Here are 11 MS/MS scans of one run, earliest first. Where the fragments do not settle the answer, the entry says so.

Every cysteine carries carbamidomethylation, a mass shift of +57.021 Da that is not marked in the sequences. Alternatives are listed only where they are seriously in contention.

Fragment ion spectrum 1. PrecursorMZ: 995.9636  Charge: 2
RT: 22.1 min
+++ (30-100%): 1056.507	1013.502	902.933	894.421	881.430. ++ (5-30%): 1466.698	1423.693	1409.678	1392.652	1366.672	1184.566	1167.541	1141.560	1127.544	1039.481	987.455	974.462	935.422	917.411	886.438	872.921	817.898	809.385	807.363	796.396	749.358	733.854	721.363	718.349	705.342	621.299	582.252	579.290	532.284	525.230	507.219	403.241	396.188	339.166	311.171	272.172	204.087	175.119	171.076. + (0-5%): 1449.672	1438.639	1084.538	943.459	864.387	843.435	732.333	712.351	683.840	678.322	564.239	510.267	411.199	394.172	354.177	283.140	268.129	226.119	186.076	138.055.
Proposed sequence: GEPGSAGPQGPPGPSGEEGK(carb)R (about even)
Assigned peaks: y1+ = 175.119; internal AGP = 226.119; internal GPQ = 283.140; internal PGPS = 339.166; internal AGPQ = 354.177; internal PGPSG = 396.188; y3+ = 403.241; internal PGPSGE = 525.230; y4+ = 532.284; y6+ = 718.349; y19-NH3++ = 894.421; y19++ = 902.933; b11-H2O+ = 917.411; b11+ = 935.422; precursor-NH3++ = 987.455; y10-NH3+ = 1039.481; y10+ = 1056.507

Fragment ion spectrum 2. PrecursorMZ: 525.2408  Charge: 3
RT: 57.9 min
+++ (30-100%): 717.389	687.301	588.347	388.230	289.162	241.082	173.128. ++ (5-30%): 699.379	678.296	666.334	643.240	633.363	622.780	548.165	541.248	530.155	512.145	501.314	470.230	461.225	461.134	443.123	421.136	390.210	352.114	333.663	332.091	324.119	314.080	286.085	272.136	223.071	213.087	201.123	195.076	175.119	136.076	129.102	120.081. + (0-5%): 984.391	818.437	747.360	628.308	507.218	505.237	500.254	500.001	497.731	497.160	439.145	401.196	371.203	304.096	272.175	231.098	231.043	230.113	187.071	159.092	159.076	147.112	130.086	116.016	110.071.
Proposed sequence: SIEYSPQLEDAGSR with a sodium ion in place of a proton (+21.982 Da); the site is not settled (highly likely)
Source protein: Basement membrane-specific heparan sulfate proteoglycan core protein (HSPG2, P98160)
Protein positions: 93-106
Assigned peaks: Imm-Y = 136.076; a2+ = 173.128; y1+ = 175.119; b2+ = 201.123; y4+ = 390.210; y9++ = 497.731; y5+ = 505.237; y10++ = 541.248; y11++ = 622.780; y12-H2O++ = 678.296; y12++ = 687.301

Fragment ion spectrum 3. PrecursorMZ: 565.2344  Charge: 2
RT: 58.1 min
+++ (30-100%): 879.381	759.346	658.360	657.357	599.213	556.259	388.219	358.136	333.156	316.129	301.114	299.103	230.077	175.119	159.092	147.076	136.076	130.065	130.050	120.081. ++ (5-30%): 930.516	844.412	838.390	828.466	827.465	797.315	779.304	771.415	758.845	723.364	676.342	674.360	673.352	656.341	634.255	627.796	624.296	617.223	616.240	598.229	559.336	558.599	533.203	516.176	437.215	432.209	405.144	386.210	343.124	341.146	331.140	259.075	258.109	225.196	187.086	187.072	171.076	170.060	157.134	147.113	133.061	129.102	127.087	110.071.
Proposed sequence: QM(ox)EQTYWQ (almost certain)
Source protein: Cartilage oligomeric matrix protein (COMP, P49747)
Protein positions: 616-623
Order taken from the database: Q1-E3
Assigned peaks: y1-NH3+ = 130.050; Imm-Y = 136.076; y1+ = 147.076; Imm-W = 159.092; b2-NH3+ = 259.075; y2-NH3+ = 316.129; y2+ = 333.156; b3-CH4SO+ = 341.146; b3+ = 405.144; b4-NH3+ = 516.176; b4+ = 533.203; b5-H2O+ = 616.240; b5-NH3+ = 617.223; b5+ = 634.255; b6-H2O+ = 779.304; b6+ = 797.315

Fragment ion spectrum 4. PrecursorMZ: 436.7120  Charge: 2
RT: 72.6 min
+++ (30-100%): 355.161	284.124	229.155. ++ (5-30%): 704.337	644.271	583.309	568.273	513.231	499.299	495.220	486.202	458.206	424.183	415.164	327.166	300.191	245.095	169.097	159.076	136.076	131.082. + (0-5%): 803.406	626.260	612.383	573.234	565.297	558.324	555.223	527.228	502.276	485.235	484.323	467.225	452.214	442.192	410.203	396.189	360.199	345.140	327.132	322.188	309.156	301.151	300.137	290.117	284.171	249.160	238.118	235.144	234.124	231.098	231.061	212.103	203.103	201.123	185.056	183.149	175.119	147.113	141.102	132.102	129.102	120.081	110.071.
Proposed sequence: SAMPADAPL (almost certain)
Source protein: Fibromodulin (FMOD, Q06828)
Protein positions: 358-366
Order taken from the database: S1-A2, P4-A5
Assigned peaks: a2+ = 131.082; y1+ = 132.102; b2+ = 159.076; y2+ = 229.155; internal PAD = 284.124; b3+ = 290.117; internal AMP = 300.137; y3+ = 300.191; internal PADA = 355.161; internal MPAD = 415.164; internal PADAP = 452.214; b5+ = 458.206; b6-H2O+ = 555.223; y6-H2O+ = 565.297; b6+ = 573.234; y6+ = 583.309; b7-H2O+ = 626.260; b7+ = 644.271

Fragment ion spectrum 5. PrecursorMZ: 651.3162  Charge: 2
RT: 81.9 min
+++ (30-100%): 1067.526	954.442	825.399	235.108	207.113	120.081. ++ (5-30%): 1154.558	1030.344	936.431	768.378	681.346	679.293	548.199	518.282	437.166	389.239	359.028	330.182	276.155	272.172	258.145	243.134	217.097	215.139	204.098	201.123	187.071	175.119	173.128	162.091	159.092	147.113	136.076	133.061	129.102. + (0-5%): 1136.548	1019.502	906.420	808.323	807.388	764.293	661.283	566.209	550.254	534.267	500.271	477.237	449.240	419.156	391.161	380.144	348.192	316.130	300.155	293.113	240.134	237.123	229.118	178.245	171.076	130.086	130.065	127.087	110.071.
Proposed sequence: FSIEGSYQ(deam)LEK (almost certain)
Source protein: Plasma serine protease inhibitor (SERPINA5, P05154)
Protein positions: 306-316
Order taken from the database: none
Assigned peaks: Imm-F = 120.081; y1-H2O+ = 129.102; y1-NH3+ = 130.086; Imm-Y = 136.076; y1+ = 147.113; internal SI-CO = 173.128; internal EG = 187.071; internal SI = 201.123; a2+ = 207.113; internal IE-CO = 215.139; b2-H2O+ = 217.097; b2+ = 235.108; internal IE = 243.134; y2-H2O+ = 258.145; y2+ = 276.155; internal YQ(deam) = 293.113; internal IEG = 300.155; b3-H2O+ = 330.182; b3+ = 348.192; internal SYQ(deam) = 380.144; y3+ = 389.239; internal EGSY = 437.166; a4+ = 449.240; b4+ = 477.237; y4-H2O+ = 500.271; y4+ = 518.282; y9++ = 534.267; y5+ = 681.346; y6+ = 768.378; y7-H2O+ = 807.388; y7+ = 825.399; y8-H2O+ = 936.431; y8+ = 954.442; y9+ = 1067.526; y10-H2O+ = 1136.548; y10+ = 1154.558

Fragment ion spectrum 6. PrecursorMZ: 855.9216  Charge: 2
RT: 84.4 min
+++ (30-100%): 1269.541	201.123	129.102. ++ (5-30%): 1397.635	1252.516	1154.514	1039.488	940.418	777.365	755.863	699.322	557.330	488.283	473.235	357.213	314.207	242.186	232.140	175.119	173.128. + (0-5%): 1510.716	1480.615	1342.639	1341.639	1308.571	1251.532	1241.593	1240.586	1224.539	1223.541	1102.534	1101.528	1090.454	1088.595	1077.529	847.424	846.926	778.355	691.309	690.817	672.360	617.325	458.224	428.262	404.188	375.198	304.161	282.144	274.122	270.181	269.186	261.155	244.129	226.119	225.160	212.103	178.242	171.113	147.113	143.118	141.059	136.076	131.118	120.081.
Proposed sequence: SLLKDDVYCELAER (almost certain)
Source protein: Coiled-coil domain-containing protein 80 (CCDC80, Q76M96)
Protein positions: 169-182
Order taken from the database: S1-L2, Y8-C9
Assigned peaks: Imm-Y = 136.076; a2+ = 173.128; y1+ = 175.119; b2+ = 201.123; internal LK = 242.186; internal KD = 244.129; y2+ = 304.161; b3+ = 314.207; internal LKD = 357.213; y3+ = 375.198; internal KDDV = 458.224; y4+ = 488.283; b5+ = 557.330; y5+ = 617.325; b6+ = 672.360; y11++ = 699.322; y12++ = 755.863; y7+ = 940.418; y8+ = 1039.488; y9+ = 1154.514; y10-H2O+ = 1251.532; y10-NH3+ = 1252.516; y10+ = 1269.541; y11+ = 1397.635; y12+ = 1510.716

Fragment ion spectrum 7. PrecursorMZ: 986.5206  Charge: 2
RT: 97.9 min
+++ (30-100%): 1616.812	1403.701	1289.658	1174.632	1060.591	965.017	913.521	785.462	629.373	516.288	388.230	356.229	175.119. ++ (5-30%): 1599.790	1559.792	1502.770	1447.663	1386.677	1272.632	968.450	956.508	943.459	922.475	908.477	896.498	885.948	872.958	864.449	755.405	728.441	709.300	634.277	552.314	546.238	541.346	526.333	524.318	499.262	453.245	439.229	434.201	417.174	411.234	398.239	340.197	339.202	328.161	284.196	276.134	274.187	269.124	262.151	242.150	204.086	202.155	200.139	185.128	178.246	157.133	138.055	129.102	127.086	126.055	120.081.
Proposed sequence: IAK(carb)GGVNDNFQGVLQNVR (more likely than not) / (carb)-IAKGGVNDNFQGVLQNVR (less likely)
Source protein: Thrombospondin-1 (THBS1, P07996)
Protein positions: 199-216
Assigned peaks under the best match: Imm-F = 120.081; a2+ = 157.133; y1+ = 175.119; b2+ = 185.128; internal LQ = 242.150; y2+ = 274.187; internal FQ = 276.134; internal GGVN = 328.161; b3-NH3+ = 339.202; b3+ = 356.229; y3+ = 388.230; internal QGVL = 398.239; b5-NH3+ = 453.245; y4-NH3+ = 499.262; y4+ = 516.288; b6-NH3+ = 552.314; y5+ = 629.373; y6+ = 728.441; y7+ = 785.462; y16-NH3++ = 885.948; y8-NH3+ = 896.498; y8+ = 913.521; y9+ = 1060.591; y10+ = 1174.632; y11-NH3+ = 1272.632; y11+ = 1289.658; y12-NH3+ = 1386.677; y12+ = 1403.701; y13+ = 1502.770; y14+ = 1559.792; y15-NH3+ = 1599.790; y15+ = 1616.812

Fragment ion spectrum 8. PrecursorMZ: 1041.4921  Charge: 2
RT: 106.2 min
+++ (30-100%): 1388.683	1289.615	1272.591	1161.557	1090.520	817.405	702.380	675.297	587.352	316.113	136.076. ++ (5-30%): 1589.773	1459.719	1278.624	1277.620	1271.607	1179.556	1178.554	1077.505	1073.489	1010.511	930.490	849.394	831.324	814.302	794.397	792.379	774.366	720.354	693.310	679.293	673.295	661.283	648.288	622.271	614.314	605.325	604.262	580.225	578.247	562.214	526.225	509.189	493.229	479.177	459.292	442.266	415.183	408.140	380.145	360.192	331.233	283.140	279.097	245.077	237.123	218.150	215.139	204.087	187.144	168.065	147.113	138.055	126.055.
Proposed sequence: LTYDEAVQACLN(deam)DGAQIAK as its M+1 isotope (highly likely)
Source protein: Hyaluronan and proteoglycan link protein 1 (HAPLN1, P10915)
Protein positions: 270-288
Order taken from the database: L1-T2, Y3-D4, G14-A15
Assigned peaks: Imm-Y = 136.076; y1+ = 147.113; a2+ = 187.144; b2+ = 215.139; y2+ = 218.150; internal DE = 245.077; internal YD = 279.097; internal DEA = 316.113; y3+ = 331.233; b3-H2O+ = 360.192; internal TYD = 380.145; internal YDE = 408.140; internal DEAV = 415.183; y4-NH3+ = 442.266; y4+ = 459.292; internal YDEA = 479.177; b4+ = 493.229; internal TYDE = 509.189; y6+ = 587.352; b5-H2O+ = 604.262; b5+ = 622.271; b6-H2O+ = 675.297; b6+ = 693.310; y7+ = 702.380; b7-H2O+ = 774.366; b7+ = 792.379; y8+ = 817.405; y9+ = 930.490; y10-NH3+ = 1073.489; y10+ = 1090.520; y11+ = 1161.557; y12-H2O+ = 1271.607; y12-NH3+ = 1272.591; y12+ = 1289.615; y13+ = 1388.683; y14+ = 1459.719

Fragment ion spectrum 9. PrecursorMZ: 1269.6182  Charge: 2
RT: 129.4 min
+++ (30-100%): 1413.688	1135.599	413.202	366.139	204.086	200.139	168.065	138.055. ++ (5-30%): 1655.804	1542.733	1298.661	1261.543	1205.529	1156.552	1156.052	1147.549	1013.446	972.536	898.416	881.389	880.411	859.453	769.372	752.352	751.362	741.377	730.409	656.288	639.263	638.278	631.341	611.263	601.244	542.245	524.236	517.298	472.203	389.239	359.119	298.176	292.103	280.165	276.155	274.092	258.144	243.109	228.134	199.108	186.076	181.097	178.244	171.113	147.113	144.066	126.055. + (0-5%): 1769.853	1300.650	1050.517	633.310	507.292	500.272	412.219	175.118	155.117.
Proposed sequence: NIPTVN(deam)ENLEN(deam)YYLEVNQLEK (highly likely)
Source protein: Lumican (LUM, P51884)
Protein positions: 268-288
Order taken from the database: N1-I2, P3-E7
Assigned peaks: y1+ = 147.113; a2+ = 200.139; b2+ = 228.134; y2-H2O+ = 258.144; y2+ = 276.155; internal PTV-H2O = 280.165; internal PTV = 298.176; internal N(deam)EN = 359.119; y3+ = 389.239; internal PTVN(deam) = 413.202; internal N(deam)ENL = 472.203; y4-NH3+ = 500.272; b5-H2O+ = 507.292; y4+ = 517.298; internal PTVN(deam)E = 542.245; y5+ = 631.341; internal PTVN(deam)EN = 656.288; y6+ = 730.409; a7+ = 741.377; b7-H2O+ = 751.362; b7-NH3+ = 752.352; b7+ = 769.372; y7+ = 859.453; y8+ = 972.536; y9+ = 1135.599; y19++ = 1156.052; y19++ 13C = 1156.552; y10+ = 1298.661; y11+ = 1413.688; y12+ = 1542.733; y13+ = 1655.804; y14+ = 1769.853

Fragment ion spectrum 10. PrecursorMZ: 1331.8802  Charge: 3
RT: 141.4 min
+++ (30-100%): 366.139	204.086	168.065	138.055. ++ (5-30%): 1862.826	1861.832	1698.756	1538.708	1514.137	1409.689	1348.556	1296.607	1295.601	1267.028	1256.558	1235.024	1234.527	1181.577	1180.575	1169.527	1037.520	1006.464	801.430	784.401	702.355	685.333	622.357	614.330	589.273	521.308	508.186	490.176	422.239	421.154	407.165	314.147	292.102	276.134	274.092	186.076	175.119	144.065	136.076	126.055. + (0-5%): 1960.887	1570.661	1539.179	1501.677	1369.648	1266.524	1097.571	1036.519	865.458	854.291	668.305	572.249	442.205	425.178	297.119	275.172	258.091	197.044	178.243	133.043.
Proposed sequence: CPYSCWLTTEYP(ox)GHYGEEMDMISYNYDYYIR as its M+1 isotope (about even) / CPYSCWLTTEYPGHYGEEMDM(ox)ISYNYDYYIR as its M+1 isotope (less likely) / CPYSCWLTTEYPGHYGEEM(ox)DMISYNYDYYIR as its M+1 isotope (less likely)
Source protein: Dermatopontin (DPT, Q07507)
Protein positions: 139-169
Assigned peaks under the best match: a1+ = 133.043; Imm-Y = 136.076; y1+ = 175.119; b2+ = 258.091; b3+ = 421.154; b4-H2O+ = 490.176; b4+ = 508.186; y4+ = 614.330; b6+ = 854.291; y7+ = 1006.464; y8+ = 1169.527; y9+ = 1256.558; y20++ = 1266.524; y20++ 13C = 1267.028; y10+ = 1369.648

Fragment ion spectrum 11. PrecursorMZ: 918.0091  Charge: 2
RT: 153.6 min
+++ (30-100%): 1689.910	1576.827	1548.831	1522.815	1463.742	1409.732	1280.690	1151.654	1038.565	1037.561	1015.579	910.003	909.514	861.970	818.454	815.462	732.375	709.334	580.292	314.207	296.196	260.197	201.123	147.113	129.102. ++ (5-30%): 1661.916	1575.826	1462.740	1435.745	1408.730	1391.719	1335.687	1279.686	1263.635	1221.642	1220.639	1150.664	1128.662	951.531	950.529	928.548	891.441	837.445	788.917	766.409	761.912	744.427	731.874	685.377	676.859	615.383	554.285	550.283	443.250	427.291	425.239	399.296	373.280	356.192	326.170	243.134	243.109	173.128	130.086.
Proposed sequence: LSLLEELSLAENQLLK plus a sodium ion in place of a proton (+21.982 Da), site not determined (highly likely)
Source protein: Mimecan (OGN, P20774)
Protein positions: 166-181
Assigned peaks: y1-H2O+ = 129.102; y1-NH3+ = 130.086; y1+ = 147.113; a2+ = 173.128; b2+ = 201.123; y2+ = 260.197; b3-H2O+ = 296.196; b3+ = 314.207; internal NQL = 356.192; y3+ = 373.280; a4+ = 399.296; b4+ = 427.291; internal SLLE = 443.250; y5+ = 615.383; y6+ = 744.427; y7+ = 815.462; y8+ = 928.548; y9+ = 1015.579; y10+ = 1128.662; b11+ = 1220.639; y11+ = 1279.686; y12+ = 1408.730; b13+ = 1462.740; b14+ = 1575.826

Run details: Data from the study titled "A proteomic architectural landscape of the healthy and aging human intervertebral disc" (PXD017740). The sample is from Homo sapiens. Experimental condition: material: intervertebral disc; extract: 4M guanidine hydrochloride extract, tryptic peptides; fraction: high pH reversed-phase fraction 2. The enzyme used for digestion was trypsin. Tandem mass spectra were obtained on Orbitrap Fusion Lumos by means of HCD fragmentation.